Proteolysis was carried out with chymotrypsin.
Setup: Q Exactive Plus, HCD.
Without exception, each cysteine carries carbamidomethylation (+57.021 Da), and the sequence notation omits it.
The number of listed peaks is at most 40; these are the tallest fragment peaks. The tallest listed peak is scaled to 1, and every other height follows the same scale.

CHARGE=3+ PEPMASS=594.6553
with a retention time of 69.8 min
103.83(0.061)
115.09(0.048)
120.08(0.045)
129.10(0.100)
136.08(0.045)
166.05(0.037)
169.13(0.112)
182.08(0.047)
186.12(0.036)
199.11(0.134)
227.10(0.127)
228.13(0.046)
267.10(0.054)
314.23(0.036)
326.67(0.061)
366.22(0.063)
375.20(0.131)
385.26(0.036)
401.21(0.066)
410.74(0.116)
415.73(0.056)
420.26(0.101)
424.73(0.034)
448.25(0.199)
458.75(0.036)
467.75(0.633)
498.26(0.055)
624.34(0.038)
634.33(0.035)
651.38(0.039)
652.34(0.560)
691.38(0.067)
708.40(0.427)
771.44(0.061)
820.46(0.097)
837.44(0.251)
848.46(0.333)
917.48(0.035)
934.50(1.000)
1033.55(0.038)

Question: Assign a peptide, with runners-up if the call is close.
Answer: GKGSAPPGPVPEGSIRIY
Estimated confidence: 99%
Alternative assignments: none

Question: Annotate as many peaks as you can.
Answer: y1 (182.08), y5 (651.38), y6 (708.40), y7 (837.44), y8 (934.50), y8++ (467.75), y13++ (691.38), b2 (186.12), b5 (401.21), b6 (498.26), b8 (652.34), b8++ (326.67), b9++ (375.20), b10 (848.46), b10++ (424.73), y8-NH3 (917.48), y8-H2O++ (458.75), b8-H2O (634.33), b10-H2O++ (415.73), a8 (624.34), a10 (820.46), int PE-CO (199.11), int PE (227.10), int PPGPV (448.25), Imm-Y (136.08)